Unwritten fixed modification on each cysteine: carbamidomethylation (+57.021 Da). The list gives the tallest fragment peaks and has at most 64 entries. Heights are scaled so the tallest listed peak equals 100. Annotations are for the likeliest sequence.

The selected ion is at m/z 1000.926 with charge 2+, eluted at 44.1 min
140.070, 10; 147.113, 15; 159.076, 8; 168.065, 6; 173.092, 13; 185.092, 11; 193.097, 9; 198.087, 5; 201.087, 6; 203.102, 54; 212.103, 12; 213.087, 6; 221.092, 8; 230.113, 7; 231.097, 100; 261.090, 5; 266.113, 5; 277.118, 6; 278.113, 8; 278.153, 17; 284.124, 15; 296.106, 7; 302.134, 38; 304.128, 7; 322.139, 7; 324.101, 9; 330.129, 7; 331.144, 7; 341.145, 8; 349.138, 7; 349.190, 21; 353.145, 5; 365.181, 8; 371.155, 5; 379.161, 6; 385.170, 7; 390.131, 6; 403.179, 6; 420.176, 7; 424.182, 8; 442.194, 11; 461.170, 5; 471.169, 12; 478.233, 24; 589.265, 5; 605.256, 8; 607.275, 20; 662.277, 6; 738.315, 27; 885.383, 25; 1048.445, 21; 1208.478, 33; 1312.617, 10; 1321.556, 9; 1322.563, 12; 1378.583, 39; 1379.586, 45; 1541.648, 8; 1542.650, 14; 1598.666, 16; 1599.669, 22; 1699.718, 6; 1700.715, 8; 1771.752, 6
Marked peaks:
y1: 147.113
y2: 278.153
y3: 349.190
y4: 478.233
y5: 607.275
y6: 738.315
y7: 885.383
y8: 1048.445
y9: 1208.478
y10: 1321.556
y11: 1378.583
y12: 1541.648
y13: 1598.666
y14: 1699.718
b2: 231.097
b3: 302.134
b4: 403.179
y5-H2O: 589.265
b2-H2O: 213.087
b3-H2O: 284.124
b4-H2O: 385.170
b5-H2O: 442.194
b6-H2O: 605.256
b7-H2O: 662.277
a2: 203.102
TG internal: 159.076
AT internal: 173.092
GY-CO internal: 193.097
EA internal: 201.087
ATG-H2O internal: 212.103
GY internal: 221.092
ATG internal: 230.113
ME internal: 261.090
GYG internal: 278.113
CY-CO internal: 296.106
TGY-H2O internal: 304.128
TGY internal: 322.139
CY internal: 324.101
EEA internal: 330.129
GLC internal: 331.144
TGYG internal: 379.161
MEE internal: 390.131
MEEA internal: 461.170
CYF internal: 471.169
y10 isotope: 1322.563
y11 isotope: 1379.586
y12 isotope: 1542.650
y13 isotope: 1599.669
y14 isotope: 1700.715
Suggested sequence: TEATGYGLCYFMEEAMK - very high, 99%
Modified residues: only the fixed ones
Calculated monoisotopic mass: 1999.8366 Da
Explained intensity: 88%
Cleavages seen: 15 of 16
Neutral mass: 1999.837 Da

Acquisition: Experimental condition: organism: SEM1b microbial consortium (Ruminiclostridium thermocellum, Coprothermobacter proteolyticus, Methanothermobacter thermautotrophicus and others); material: cells from culture; medium: spruce cellulose medium; time: 18 h. Digestion: trypsin. Precursors were fragmented using HCD; instrument: Q Exactive.